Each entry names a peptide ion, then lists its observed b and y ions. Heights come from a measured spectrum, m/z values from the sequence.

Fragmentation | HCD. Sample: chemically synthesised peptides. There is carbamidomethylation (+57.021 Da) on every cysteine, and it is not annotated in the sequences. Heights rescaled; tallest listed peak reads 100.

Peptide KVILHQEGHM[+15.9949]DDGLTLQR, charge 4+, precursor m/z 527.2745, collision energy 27
175.12	7	y1
208.63	3	y3++
228.17	1	b2
259.16	16	y4++
296.20	8	b5++
303.18	20	y2
315.70	2	y5++
348.20	2	b9+++
360.23	3	b6++
397.21	6	b10+++
416.26	36	y3
424.75	2	b7++
435.55	14	b11+++
454.34	5	b4
473.89	23	b12+++
492.90	25	b13+++
505.90	5	y13+++
517.31	100	y4
521.79	15	b9++
530.60	7	b14+++
532.76	9	y9++
551.59	8	y14+++
564.28	5	b15+++
589.28	5	y15+++
591.40	7	b5
601.29	2	y10++
626.98	23	y16+++
629.80	5	y11++
630.39	9	y5
644.66	1	b17+++
652.82	2	b11++
660.00	38	y17+++
687.41	25	y6
694.32	7	y12++
710.34	7	b12++
738.85	46	b13++
758.35	6	y13++
795.39	18	b14++
802.44	9	y7
826.88	3	y14++
845.91	4	b15++
883.42	4	y15++
917.47	7	y8
1064.50	1	y9

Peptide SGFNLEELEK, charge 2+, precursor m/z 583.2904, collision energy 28
145.06	13	b2
147.11	16	y1
276.16	14	y2
292.13	20	b3
389.24	13	y3
406.17	14	b4
437.73	2	y7++
511.26	23	y8++
518.28	24	y4
519.26	11	b5
539.77	2	y9++
647.32	82	y5
760.41	64	y6
777.34	2	b7
874.45	100	y7
890.43	1	b8
1019.47	1	b9
1021.52	17	y8
1078.54	7	y9

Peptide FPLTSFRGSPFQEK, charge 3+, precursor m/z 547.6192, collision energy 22
147.11	1	y1
245.13	7	b2
276.16	1	y2
358.21	2	b3
459.26	1	b4
497.26	1	b9++
548.28	100	y9++
591.80	5	y10++
642.32	18	y11++
683.35	1	b12++
698.86	41	y12++
747.39	29	y13++

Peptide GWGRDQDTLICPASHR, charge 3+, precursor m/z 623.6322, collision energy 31
175.12	14	y1
200.11	1	y3++
244.11	4	b2
284.15	16	y5++
312.18	3	y2
364.17	12	y6++
399.21	7	y3
420.71	2	y7++
457.23	2	b4
458.70	8	b8++
470.25	9	y4
567.30	100	y5
700.32	3	b6
700.32	3	b12++
727.33	60	y6
813.39	4	y14++
815.34	12	b7
840.41	24	y7
916.39	19	b8
953.50	3	y8
1029.47	30	b9
1142.56	14	b10
1169.57	1	y10
1302.59	3	b11

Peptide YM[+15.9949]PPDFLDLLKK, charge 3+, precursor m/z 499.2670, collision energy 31
147.11	20	y1
251.19	10	y4++
275.21	27	y2
308.71	9	y5++
311.11	8	b2
365.25	10	y6++
388.29	24	y3
408.16	56	b3
438.78	10	y7++
501.38	26	y4
544.82	22	y9++
616.40	100	y5
620.24	53	b5
729.49	28	y6
767.31	46	b6
876.56	9	y7
991.58	5	y8
995.42	6	b8
1088.64	15	y9

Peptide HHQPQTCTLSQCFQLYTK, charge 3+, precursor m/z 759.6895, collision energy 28
147.11	13	y1
248.16	33	y2
275.13	32	b2
314.65	17	b5++
365.17	21	b6++
403.18	33	b3
411.22	41	y3
445.19	24	b7++
480.24	6	y7++
495.71	48	b8++
524.31	27	y4
544.27	8	y8++
552.26	27	b9++
587.78	12	y9++
595.77	20	b10++
628.30	21	b5
644.32	7	y10++
652.37	19	y5
659.80	10	b11++
729.34	15	b6
739.82	17	b12++
799.43	34	y6
813.35	9	b13++
877.38	21	b14++
889.37	12	b7
933.92	12	b15++
937.94	5	y15++
959.47	69	y7
990.42	19	b8
1015.45	6	b16++
1070.50	15	y17++
1087.52	39	y8
1103.51	17	b9
1174.56	100	y9
1190.54	8	b10
1287.64	18	y10
1318.60	4	b11
1388.69	10	y11

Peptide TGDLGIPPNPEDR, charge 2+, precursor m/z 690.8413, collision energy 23
175.12	1	y1
274.10	4	b3
387.19	3	b4
412.70	8	y7++
444.21	10	b5
516.24	2	y4
554.29	1	y10++
557.29	48	b6
654.35	1	b7
727.34	1	y6
824.39	100	y7
865.44	1	b9
937.47	3	y8
994.50	5	y9
1107.58	1	y10

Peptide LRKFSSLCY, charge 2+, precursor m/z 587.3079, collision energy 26
182.08	21	y1
270.19	5	b2
342.11	96	y2
398.29	3	b3
416.76	12	b7++
496.77	95	b8++
545.36	9	b4
632.39	11	b5
719.42	10	b6
832.50	100	b7
904.42	9	y7
992.53	8	b8

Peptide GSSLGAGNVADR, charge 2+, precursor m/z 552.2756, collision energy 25
145.06	2	b2
175.12	4	y1
232.09	11	b3
290.15	5	y2
316.16	1	y6++
345.18	9	b4
351.68	1	y7++
361.18	11	y3
380.19	3	y8++
402.20	4	b5
436.73	17	y9++
460.25	6	y4
473.24	6	b6
480.25	12	y10++
523.76	1	y11++
530.26	1	b7
574.29	7	y5
631.32	46	y6
644.30	1	b8
702.35	25	y7
743.37	2	b9
759.37	100	y8
814.41	1	b10
872.46	6	y9
929.43	1	b11
959.49	2	y10

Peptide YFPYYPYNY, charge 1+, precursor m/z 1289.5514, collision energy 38
182.08	16	y1
296.12	79	y2
311.14	100	b2
408.19	42	b3
459.19	18	y3
556.24	54	y4
571.26	17	b4
719.30	11	y5